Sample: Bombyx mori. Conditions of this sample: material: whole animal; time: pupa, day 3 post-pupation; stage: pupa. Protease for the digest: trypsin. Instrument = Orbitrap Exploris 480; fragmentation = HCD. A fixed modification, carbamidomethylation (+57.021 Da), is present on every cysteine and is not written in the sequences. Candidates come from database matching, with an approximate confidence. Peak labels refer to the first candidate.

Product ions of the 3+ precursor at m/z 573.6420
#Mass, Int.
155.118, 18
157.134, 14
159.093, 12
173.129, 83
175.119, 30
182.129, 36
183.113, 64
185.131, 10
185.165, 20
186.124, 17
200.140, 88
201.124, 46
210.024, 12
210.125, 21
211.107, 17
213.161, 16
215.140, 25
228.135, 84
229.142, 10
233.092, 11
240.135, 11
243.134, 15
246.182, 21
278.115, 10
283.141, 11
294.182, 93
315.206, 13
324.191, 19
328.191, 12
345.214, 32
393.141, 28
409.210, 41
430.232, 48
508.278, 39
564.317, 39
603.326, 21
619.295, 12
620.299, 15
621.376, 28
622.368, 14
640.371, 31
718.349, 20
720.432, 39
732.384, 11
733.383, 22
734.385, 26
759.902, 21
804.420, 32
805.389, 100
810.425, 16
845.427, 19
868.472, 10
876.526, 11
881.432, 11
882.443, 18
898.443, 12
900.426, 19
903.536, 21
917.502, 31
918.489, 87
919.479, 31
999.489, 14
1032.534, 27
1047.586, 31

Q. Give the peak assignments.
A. 294.182 [y(2)], 409.210 [y(3)], 508.278 [y(4)], 720.432 [y(6)], 876.526 [y(8)], 1047.586 [y(10)], 759.902 [y(15)^2], 810.425 [y(16)^2], 201.124 [b(2)], 900.426 [b(10)], 999.489 [b(11)], 183.113 [b(2)-H2O], 240.135 [b(3)-H2O], 173.129 [a(2)]

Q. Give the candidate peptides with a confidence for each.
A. VTGNDGKGNGVVIVDFK
P(correct): 99%

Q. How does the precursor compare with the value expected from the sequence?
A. With a calculated m/z of 573.6406, the error comes to +2.5 ppm.

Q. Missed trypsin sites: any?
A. The count is 1, after K7.